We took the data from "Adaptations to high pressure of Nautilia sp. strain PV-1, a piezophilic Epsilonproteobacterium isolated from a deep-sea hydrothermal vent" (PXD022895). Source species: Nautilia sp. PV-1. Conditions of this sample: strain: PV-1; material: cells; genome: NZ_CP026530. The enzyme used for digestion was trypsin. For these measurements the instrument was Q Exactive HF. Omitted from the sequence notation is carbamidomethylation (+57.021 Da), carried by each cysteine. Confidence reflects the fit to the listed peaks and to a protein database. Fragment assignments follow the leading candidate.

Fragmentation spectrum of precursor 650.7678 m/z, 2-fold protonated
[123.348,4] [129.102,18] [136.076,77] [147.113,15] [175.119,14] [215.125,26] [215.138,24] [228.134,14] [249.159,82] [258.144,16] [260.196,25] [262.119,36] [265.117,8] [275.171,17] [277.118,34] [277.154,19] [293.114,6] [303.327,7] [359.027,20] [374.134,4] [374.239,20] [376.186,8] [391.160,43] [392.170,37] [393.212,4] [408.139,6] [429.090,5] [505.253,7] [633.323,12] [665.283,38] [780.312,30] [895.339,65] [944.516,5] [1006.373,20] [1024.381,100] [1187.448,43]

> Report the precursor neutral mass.
Result 1299.521 Da; calc: (m/z − 1.00728) × 2.

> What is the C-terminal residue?
Arginine (R)

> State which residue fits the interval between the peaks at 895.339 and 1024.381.
The peaks are 129.042 apart, matching glutamate (E) with residue mass 129.043.

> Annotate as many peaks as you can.
175.119 → y1+ +R
392.170 → y3+ +GC
505.253 → y4+ +I
665.283 → y5+ +C
780.312 → y6+ +D
895.339 → y7+ +D
1024.381 → y8+ +E
1187.448 → y9+ +Y
277.154 → b2+ +IY
1006.373 → y8-H2O+
249.159 → a2+
265.117 → internal-YE-CO
293.114 → internal-YE
408.139 → internal-YED
136.076 → imm(Y)

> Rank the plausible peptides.
IYEDDCIGCR
Estimated confidence: 99%

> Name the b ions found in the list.
b2.

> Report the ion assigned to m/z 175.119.
Peak at m/z 175.119, assigned y1+: the last residue (R), charge 1+.